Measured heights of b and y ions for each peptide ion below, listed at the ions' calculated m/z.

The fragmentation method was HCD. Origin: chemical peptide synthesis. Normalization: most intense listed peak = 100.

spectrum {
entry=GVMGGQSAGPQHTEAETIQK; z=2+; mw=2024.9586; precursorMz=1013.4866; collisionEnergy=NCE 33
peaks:
147.113 (31.6) (y1)
157.097 (25.3) (b2)
275.171 (95.0) (y2)
288.138 (16.1) (b3)
345.159 (18.5) (b4)
388.255 (36.4) (y3)
402.181 (16.9) (b5)
489.303 (62.1) (y4)
618.346 (28.7) (y5)
689.383 (28.7) (y6)
748.871 (26.9) (y14²⁺)
818.425 (29.0) (y7)
869.921 (25.9) (y17²⁺)
919.473 (56.6) (y8)
935.442 (39.6) (y18²⁺)
1056.532 (66.2) (y9)
1208.548 (16.7) (b13)
1281.643 (53.6) (y11)
1337.590 (21.4) (b14)
1338.665 (100.0) (y12)
1408.627 (28.3) (b15)
1496.734 (57.5) (y14)
1537.670 (29.4) (b16)
1638.718 (15.1) (b17)
1738.835 (18.4) (y17)
1751.802 (16.3) (b18)
}

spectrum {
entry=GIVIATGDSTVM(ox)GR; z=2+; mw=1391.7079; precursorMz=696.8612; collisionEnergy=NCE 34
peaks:
171.113 (12.9) (b2)
175.119 (5.7) (y1)
270.181 (2.9) (b3)
383.265 (1.4) (b4)
454.302 (3.5) (b5)
470.214 (6.2) (y9²⁺)
612.372 (1.1) (b7)
781.351 (1.5) (y7)
939.420 (100.0) (y9)
}

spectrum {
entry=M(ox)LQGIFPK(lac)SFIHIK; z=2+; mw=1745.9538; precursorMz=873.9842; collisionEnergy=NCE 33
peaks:
147.113 (19.9) (y1)
260.197 (8.7) (y2)
261.127 (32.4) (b2)
389.185 (36.0) (b3)
397.256 (31.1) (y3)
446.207 (17.7) (b4)
521.308 (9.0) (y8²⁺)
594.842 (7.9) (y9²⁺)
657.408 (7.4) (y5)
744.440 (19.4) (y6)
1041.609 (100.0) (y8)
1188.678 (50.0) (y9)
1358.783 (44.9) (y11)
}

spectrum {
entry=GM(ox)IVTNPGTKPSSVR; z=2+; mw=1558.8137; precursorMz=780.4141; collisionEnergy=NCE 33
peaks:
175.119 (22.4) (y1)
205.064 (48.2) (b2)
318.148 (44.8) (b3)
417.217 (8.0) (b4)
464.764 (18.4) (y9²⁺)
545.304 (27.3) (y5)
572.309 (14.9) (y11²⁺)
673.399 (13.4) (y6)
928.521 (100.0) (y9)
1042.564 (37.0) (y10)
1143.612 (59.0) (y11)
1242.680 (24.4) (y12)
}

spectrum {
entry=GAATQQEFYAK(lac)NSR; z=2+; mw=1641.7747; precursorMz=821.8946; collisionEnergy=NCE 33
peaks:
129.066 (15.4) (b2)
175.119 (10.2) (y1)
200.103 (22.7) (b3)
262.151 (9.3) (y2)
301.151 (23.2) (b4)
376.194 (23.1) (y3)
429.209 (7.8) (b5)
557.268 (3.2) (b6)
576.310 (31.8) (y4)
647.347 (53.4) (y5)
686.310 (2.4) (b7)
793.384 (3.6) (y13²⁺)
810.410 (67.0) (y6)
957.479 (82.4) (y7)
996.442 (1.4) (b9)
1086.521 (92.6) (y8)
1214.580 (100.0) (y9)
1342.639 (31.4) (y10)
1443.686 (8.8) (y11)
1514.723 (1.5) (y12)
}

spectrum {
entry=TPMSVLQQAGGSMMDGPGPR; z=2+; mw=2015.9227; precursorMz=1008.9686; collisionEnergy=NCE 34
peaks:
175.119 (6.9) (y1)
199.108 (7.7) (b2)
272.172 (2.1) (y2)
329.193 (1.0) (y3)
330.148 (8.7) (b3)
417.180 (20.6) (b4)
426.246 (6.0) (y4)
483.267 (100.0) (y5)
516.249 (10.6) (b5)
598.294 (3.9) (y6)
629.333 (6.3) (b6)
729.335 (4.3) (y7)
757.391 (3.7) (b7)
860.375 (3.9) (y8)
885.450 (2.1) (b8)
947.407 (4.6) (y9)
956.487 (1.5) (b9)
1004.429 (9.2) (y10)
1061.450 (39.3) (y11)
1132.487 (41.5) (y12)
1260.546 (26.7) (y13)
1388.604 (22.1) (y14)
1501.689 (27.8) (y15)
1600.757 (4.7) (y16)
1687.789 (6.6) (y17)
1818.830 (2.1) (y18)
}

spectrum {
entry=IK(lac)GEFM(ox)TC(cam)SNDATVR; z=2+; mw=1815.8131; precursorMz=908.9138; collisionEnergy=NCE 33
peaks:
175.119 (71.6) (y1)
314.207 (100.0) (b2)
371.229 (61.1) (b3)
375.235 (14.3) (y3)
446.272 (80.4) (y4)
500.271 (47.5) (b4)
675.342 (16.0) (y6)
762.374 (53.5) (y7)
1543.640 (21.1) (b13)
}

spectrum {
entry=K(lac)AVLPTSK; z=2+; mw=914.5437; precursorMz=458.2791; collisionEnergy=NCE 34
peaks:
147.113 (44.6) (y1)
234.145 (20.2) (y2)
272.160 (33.9) (b2)
273.168 (3.6) (y5²⁺)
335.193 (10.4) (y3)
371.229 (51.9) (b3)
432.245 (100.0) (y4)
545.329 (24.8) (y5)
644.398 (24.6) (y6)
715.435 (16.3) (y7)
}

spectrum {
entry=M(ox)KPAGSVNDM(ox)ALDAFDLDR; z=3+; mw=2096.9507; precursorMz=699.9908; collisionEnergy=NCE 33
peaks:
175.119 (67.2) (y1)
276.138 (18.4) (b2)
290.146 (4.3) (y2)
403.230 (25.7) (y3)
444.228 (4.5) (b4)
458.713 (33.0) (b9²⁺)
501.249 (1.9) (b5)
518.257 (15.0) (y4)
518.259 (15.0) (y9²⁺)
532.231 (9.9) (b10²⁺)
588.281 (7.6) (b6)
665.325 (30.5) (y5)
687.349 (7.3) (b7)
736.362 (54.2) (y6)
801.392 (8.2) (b8)
851.389 (100.0) (y7)
863.391 (2.7) (y16²⁺)
911.917 (2.6) (y17²⁺)
916.419 (12.8) (b9)
964.473 (45.9) (y8)
1035.510 (40.2) (y9)
1134.492 (5.7) (b11)
1182.546 (2.5) (y10)
}

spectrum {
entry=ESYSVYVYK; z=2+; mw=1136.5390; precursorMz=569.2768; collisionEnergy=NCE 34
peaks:
147.113 (31.0) (y1)
217.082 (10.3) (b2)
310.176 (100.0) (y2)
380.145 (1.0) (b3)
409.245 (33.6) (y3)
461.239 (0.6) (y7²⁺)
467.177 (0.5) (b4)
572.308 (69.3) (y4)
671.376 (33.7) (y5)
758.408 (75.3) (y6)
921.472 (20.2) (y7)
1008.504 (7.1) (y8)
}

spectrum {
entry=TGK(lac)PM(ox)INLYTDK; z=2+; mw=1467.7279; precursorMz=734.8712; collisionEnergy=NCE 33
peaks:
147.113 (15.6) (y1)
159.076 (8.4) (b2)
262.140 (11.0) (y2)
359.193 (100.0) (b3)
363.187 (14.8) (y3)
507.252 (2.2) (y8²⁺)
526.251 (14.2) (y4)
555.779 (43.5) (y9²⁺)
639.335 (11.7) (y5)
655.837 (8.5) (y10²⁺)
753.378 (20.5) (y6)
866.462 (18.8) (y7)
1013.497 (11.4) (y8)
1110.550 (99.0) (y9)
}

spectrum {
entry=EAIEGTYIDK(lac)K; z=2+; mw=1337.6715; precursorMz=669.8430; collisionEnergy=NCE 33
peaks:
147.113 (63.8) (y1)
201.087 (88.3) (b2)
314.171 (20.2) (b3)
347.229 (100.0) (y2)
462.256 (41.7) (y3)
575.340 (25.2) (y4)
738.403 (44.2) (y5)
896.472 (92.5) (y7)
1025.515 (86.2) (y8)
1138.599 (29.1) (y9)
}